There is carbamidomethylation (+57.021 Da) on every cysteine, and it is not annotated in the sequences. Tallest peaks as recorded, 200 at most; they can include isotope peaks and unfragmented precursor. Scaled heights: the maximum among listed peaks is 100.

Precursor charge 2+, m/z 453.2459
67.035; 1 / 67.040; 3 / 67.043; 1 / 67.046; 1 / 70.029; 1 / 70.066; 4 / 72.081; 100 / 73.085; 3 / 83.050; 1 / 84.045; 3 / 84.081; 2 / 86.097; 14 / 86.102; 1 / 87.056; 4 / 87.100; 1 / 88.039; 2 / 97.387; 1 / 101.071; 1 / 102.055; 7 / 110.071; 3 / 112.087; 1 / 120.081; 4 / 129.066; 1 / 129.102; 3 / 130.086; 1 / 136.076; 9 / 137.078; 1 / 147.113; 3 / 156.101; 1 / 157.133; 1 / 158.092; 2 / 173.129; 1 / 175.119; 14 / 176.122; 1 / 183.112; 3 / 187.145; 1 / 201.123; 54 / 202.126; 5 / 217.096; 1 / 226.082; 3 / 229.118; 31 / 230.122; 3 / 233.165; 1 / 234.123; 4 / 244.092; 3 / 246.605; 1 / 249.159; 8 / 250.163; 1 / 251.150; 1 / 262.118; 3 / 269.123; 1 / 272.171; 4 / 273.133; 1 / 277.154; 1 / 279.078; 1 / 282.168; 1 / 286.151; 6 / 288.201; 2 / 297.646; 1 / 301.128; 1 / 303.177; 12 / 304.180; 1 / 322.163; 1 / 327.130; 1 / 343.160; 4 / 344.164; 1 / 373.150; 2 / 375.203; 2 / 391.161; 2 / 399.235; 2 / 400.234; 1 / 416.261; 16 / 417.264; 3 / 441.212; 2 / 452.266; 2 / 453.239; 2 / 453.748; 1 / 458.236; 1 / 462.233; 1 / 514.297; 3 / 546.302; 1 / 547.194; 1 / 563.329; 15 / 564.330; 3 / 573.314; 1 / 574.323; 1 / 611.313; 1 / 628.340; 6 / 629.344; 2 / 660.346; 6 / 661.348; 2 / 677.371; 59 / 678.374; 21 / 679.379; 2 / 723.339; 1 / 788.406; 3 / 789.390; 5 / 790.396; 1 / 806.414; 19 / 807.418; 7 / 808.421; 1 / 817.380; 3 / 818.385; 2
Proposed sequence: VENFIQR
Estimated confidence: 99%
PTMs: none
Molecular formula: C40H64N12O12
Mass error: +0.6 ppm
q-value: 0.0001
Residues the ladder does not order: none
Peaks accounted for: 72.081: immonium V, 677.371: y5, 201.123: a2, 229.118: b2, 678.374: y5 13C, 806.414: y6, 416.261: y3, 563.329: y4, 175.119: y1, 86.097: immonium L/I, 303.177: y2, 807.418: y6 13C, 102.055: immonium E, 286.151: y2-NH3, 660.346: y5-NH3, 789.390: y6-NH3, 202.126: a2 13C, 343.160: b3, 234.123: int NF-CO, 120.081: immonium F, 87.056: immonium N, 564.330: y4 13C, 73.085: immonium V 13C, 262.118: int NF, 84.045: immonium E-H2O, 788.406: y6-H2O, 417.264: y3 13C, 230.122: b2 13C, 244.092: int EN, 226.082: int EN-H2O, 679.379: y5 13C2, 375.203: int NFI, 373.150: int ENF-H2O, 661.348: y5-NH3 13C, 399.235: y3-NH3, 158.092: y1-NH3, 391.161: int ENF, 790.396: y6-NH3 13C, 304.180: y2 13C, 101.071: immonium Q, 808.421: y6 13C2, 282.168: y4^2, 344.164: b3 13C, 546.302: y4-NH3, 112.087: immonium R-NH3, 400.234: y3-NH3 13C, 87.100: immonium L/I 13C, 176.122: y1 13C

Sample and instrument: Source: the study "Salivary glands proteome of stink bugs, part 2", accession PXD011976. The sample was prepared from Nezara viridula. Peptides were produced with trypsin as the protease. Which instrument? Q Exactive Plus.